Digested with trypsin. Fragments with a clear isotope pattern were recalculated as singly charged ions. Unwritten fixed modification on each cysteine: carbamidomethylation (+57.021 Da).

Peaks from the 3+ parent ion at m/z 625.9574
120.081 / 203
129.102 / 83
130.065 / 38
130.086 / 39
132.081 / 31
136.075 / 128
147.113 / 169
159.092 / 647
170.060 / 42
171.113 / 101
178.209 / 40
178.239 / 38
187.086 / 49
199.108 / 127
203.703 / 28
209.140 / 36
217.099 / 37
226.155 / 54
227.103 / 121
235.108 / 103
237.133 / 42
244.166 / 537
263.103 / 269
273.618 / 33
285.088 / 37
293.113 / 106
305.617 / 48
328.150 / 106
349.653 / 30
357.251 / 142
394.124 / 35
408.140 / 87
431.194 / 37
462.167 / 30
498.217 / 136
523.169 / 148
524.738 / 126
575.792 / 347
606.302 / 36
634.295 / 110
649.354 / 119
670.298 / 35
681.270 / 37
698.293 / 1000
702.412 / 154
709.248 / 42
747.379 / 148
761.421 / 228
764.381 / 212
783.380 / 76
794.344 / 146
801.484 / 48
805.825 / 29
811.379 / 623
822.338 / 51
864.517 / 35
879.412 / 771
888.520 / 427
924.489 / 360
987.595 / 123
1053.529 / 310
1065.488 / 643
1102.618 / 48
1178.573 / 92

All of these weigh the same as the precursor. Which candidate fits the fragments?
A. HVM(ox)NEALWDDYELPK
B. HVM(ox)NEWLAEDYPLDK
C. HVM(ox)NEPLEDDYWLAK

A
Tally of matched b and y ions: 13 for A, 4 for B and 3 for C.

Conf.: very strong, 99%
Marked peaks: y1-H2O (129.102); y1-NH3 (130.086); immonium Y (136.075); y1 (147.113); immonium W (159.092); a2 (209.140); y2-H2O (226.155); b2 (237.133); y2 (244.166); internal YE (293.113); b5-NH3²⁺ (305.617); b6²⁺ (349.653); y3 (357.251); internal DDY (394.124); internal DYE (408.140); internal M(ox)NEA (462.167); b4 (498.217); internal DDYE (523.169); y8-NH3²⁺ (524.738); b6-CH4SO (634.295); y5 (649.354); a6 (670.298); b6-NH3 (681.270); b6 (698.293); b7-CH4SO (747.379); y6 (764.381); a7 (783.380); b7-NH3 (794.344); b7 (811.379); y7 (879.412); y8 (1065.488); y9 (1178.573)